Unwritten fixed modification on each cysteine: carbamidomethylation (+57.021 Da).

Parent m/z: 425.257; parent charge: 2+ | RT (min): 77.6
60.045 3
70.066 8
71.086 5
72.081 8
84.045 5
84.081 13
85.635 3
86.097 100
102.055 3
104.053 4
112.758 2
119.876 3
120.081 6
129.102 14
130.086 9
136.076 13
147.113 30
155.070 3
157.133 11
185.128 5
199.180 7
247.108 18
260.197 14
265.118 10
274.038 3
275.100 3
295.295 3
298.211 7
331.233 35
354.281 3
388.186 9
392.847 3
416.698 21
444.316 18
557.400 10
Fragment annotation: 147.113 y1 | 260.197 y2 | 331.233 y3 | 444.316 y4 | 557.400 y5 | 129.102 y1-H2O | 130.086 y1-NH3 | 275.100 b2-H2O | 388.186 b3-H2O | 102.055 a1 | 265.118 a2 | 157.133 IA-CO internal | 185.128 IA internal | 298.211 LIA internal | 84.045 imm(E-H2O) | 84.081 imm(K-NH3) | 86.097 imm(L/I) | 136.076 imm(Y)
Leading candidate: EYLIAIK, probability 99%
Modified residues: none | Intensity explained: 75% | Backbone bonds with an ion: 5 of 6 | Source protein: Isocitrate dehydrogenase [NADP] (BATR1942_12350, A0ABM5M049) | Protein positions: 85-91 | Taxon: Bacillus atrophaeus

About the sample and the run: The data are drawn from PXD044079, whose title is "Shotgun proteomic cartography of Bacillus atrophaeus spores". Organism of origin: Bacillus atrophaeus ATCC 9372. The sample: strain: ATCC 9372; material: spores; extract: SDS-PAGE single band, trypsin digest. The digesting enzyme was trypsin. Acquisition was done on Q Exactive HF.